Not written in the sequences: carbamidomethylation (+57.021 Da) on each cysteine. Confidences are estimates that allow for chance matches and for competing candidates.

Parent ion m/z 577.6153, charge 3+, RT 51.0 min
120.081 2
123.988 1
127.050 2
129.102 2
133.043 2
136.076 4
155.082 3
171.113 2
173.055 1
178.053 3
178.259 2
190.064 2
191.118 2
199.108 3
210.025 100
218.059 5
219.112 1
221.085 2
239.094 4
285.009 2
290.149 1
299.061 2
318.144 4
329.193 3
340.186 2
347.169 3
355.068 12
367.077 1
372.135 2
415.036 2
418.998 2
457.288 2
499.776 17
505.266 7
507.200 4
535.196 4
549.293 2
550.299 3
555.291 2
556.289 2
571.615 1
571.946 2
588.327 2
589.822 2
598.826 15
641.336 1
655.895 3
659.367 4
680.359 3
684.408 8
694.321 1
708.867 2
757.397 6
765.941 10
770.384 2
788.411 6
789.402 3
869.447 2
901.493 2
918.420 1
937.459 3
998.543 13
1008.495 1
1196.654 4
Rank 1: CGPGYPTPLEAMKGPR 0.99
Mods: only the fixed ones
Formula: C75H119N21O22S2
Calculated monoisotopic mass: 1729.8280 Da
Precursor mass error: -2.3 ppm
Intensity explained: 38%
Cleavages seen: 12 of 15
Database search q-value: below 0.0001
Source protein: Selenium-binding protein 2 (Selenbp2, Q63836)
Protein positions: 8-23
Stretches of unproven order: C1-G2, G14-R16
Explained peaks: 329.193 is y3+, 457.288 is y4+, 588.327 is y5+, 659.367 is y6+, 788.411 is y7+, 901.493 is y8+, 998.543 is y9+, 499.776 is y9++, 550.299 is y10++, 1196.654 is y11+, 598.826 is y11++, 680.359 is y12++, 708.867 is y13++, 757.397 is y14++, 505.266 is y14+++, 218.059 is b2+, 372.135 is b4+, 535.196 is b5+, 589.822 is y11-H2O++, 133.043 is a1+, 190.064 is a2+, 507.200 is a5+, 571.615 is parent-H2O+++, 571.946 is parent-NH3+++, 318.144 is int. PGY, 340.186 is int. PLE, 136.076 is imm. Y

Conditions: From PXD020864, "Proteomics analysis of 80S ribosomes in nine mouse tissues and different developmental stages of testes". Species: Mus musculus. Sample details: material: liver; time: adult; extract: 80S ribosome (monosome) proteins. The protease used was trypsin. Acquisition details: instrument Orbitrap Fusion Lumos, fragmentation HCD.